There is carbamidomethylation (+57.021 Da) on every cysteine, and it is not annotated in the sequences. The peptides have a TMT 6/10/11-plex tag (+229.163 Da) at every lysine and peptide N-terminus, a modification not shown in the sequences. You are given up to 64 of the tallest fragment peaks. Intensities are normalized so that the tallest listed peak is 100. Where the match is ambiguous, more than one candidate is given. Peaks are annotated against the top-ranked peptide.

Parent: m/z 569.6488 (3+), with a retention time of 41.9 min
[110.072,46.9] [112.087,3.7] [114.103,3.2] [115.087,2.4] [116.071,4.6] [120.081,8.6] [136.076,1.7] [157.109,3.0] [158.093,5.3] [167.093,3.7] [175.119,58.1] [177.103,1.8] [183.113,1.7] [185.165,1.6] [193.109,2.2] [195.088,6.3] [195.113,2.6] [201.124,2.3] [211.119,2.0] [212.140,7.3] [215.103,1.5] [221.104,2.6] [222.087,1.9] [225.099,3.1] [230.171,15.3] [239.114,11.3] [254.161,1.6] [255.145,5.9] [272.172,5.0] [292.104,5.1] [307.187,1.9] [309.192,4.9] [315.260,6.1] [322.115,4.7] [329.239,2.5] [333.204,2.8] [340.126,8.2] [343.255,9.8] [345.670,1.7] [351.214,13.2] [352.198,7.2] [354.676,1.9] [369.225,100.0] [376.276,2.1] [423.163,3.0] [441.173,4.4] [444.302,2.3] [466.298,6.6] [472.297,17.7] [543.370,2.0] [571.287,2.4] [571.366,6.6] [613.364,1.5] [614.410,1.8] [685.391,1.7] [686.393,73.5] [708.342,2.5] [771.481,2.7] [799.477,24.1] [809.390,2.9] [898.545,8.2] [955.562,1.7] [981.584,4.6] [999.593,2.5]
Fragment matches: 175.119 y1, 272.172 y2, 369.225 y3, 571.287 y5, 708.342 y6, 354.676 y6++, 809.390 y7, 343.255 b1, 472.297 b2, 571.366 b3, 686.393 b4, 799.477 b5, 898.545 b6, 999.593 b7, 157.109 y1-H2O, 158.093 y1-NH3, 254.161 y2-H2O, 255.145 y2-NH3, 351.214 y3-H2O, 352.198 y3-NH3, 345.670 y6-H2O++, 981.584 b7-H2O, 315.260 a1, 444.302 a2, 543.370 a3, 771.481 a5, 183.113 VT-H2O internal, 195.113 PP internal, 201.124 VT internal, 211.119 TH-CO internal, 215.103 VD internal, 221.104 TH-H2O internal, 225.099 HS internal, 239.114 TH internal, 322.115 HSD-H2O internal, 340.126 HSD internal, 441.173 THSD internal, 110.072 immonium H, 112.087 immonium R-NH3, 230.171 tag ion
Top hit: IEVDLVTHSDPPR - secure, 99%
Mods: only the fixed ones
Monoisotopic mass: 1705.9202 Da
Precursor error: +2.6 ppm
Cleavages seen: 11 of 12
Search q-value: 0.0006
Source protein: Nuclear factor NF-kappa-B p100 subunit (Nfkb2, Q9WTK5)
Residues: 91-103
Organism: Mus musculus
Measured neutral mass: 1705.925 Da
Order not shown by the fragments: S9-D10

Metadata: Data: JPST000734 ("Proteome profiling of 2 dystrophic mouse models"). The sample comes from Mus musculus. Experimental condition: strain: C57BL/6 background; material: tibialis anterior muscle; health: mixed: healthy and Duchenne muscular dystrophy models; time: 16 weeks of age; multiplexed genotypes: wild type, mdx, mdx52 (3 mice each); fraction: IEF fraction 44. Enzyme: trypsin. The mass spectrometer used was Q Exactive, with HCD as the fragmentation method.